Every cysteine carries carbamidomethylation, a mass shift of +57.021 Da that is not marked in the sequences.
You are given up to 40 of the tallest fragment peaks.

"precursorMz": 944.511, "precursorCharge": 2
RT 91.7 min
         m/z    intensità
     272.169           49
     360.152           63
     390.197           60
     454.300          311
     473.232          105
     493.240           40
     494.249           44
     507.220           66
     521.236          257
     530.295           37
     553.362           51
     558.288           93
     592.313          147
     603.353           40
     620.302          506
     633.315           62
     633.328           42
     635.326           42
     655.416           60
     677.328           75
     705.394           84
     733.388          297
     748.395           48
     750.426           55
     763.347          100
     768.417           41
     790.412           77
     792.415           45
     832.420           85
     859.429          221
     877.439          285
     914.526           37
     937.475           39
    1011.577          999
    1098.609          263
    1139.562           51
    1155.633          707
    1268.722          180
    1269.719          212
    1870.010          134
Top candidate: LFEMVLGSPPYTVPLPK
Confidence: very strong, 99%
Chemical formula: C91H142N18O23S
Calculated mass: 1887.0216 Da
Matched intensity: 81%
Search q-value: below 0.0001
Source protein: MICOS complex subunit MIC60 (IMMT, F1MXX0)
Position in protein: 85-101
Organism: Bos taurus
Observed mass: 1887.007 Da
Residues the ladder does not order: L1-E3, P10-T12, P14-K17
Marked peaks:
360.152,EMV internal
390.197,b3
454.300,y4
493.240,a4
507.220,FEMV internal
521.236,b4
553.362,y5
558.288,PPYTV internal
592.313,a5
620.302,b5
705.394,a6
733.388,b6
790.412,b7
859.429,b8-H2O
877.439,b8
914.526,y8
1011.577,y9
1098.609,y10
1155.633,y11
1268.722,y12
1269.719,y12 13C

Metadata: The analysed material came from Bos taurus. Recorded for this sample: strain: Holstein (donor dams); material: pooled embryos; setting: developed in vivo; time: 8-12 cell stage. Enzymatic digestion was performed using trypsin. Mass spectrometer used: timsTOF Pro.